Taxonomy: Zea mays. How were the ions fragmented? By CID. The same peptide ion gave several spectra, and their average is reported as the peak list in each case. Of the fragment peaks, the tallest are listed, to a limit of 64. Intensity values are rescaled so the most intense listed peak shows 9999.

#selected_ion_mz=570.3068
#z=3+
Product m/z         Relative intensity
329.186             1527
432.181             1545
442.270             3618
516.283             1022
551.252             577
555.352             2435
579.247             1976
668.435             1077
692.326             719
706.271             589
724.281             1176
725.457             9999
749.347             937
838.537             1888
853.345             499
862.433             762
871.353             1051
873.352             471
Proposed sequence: EYPGYNFIGLIIGPR, 99%
Mods: none
Molecular formula: C82H121N19O21
Calculated mass: 1707.8984 Da
Share of listed intensity explained: 88%
Cleavages seen: 7 of 14
Residues whose order the peaks leave open: E1-N6, G13-R15
Labelled peaks: y3 (329.186); y4 (442.270); y5 (555.352); y6 (668.435); y7 (725.457); y8 (838.537); b6 (724.281); b7 (871.353); b6-H2O (706.271); b7-H2O (853.345); PGYN internal (432.181); PGYNF internal (579.247); PGYNFI internal (692.326)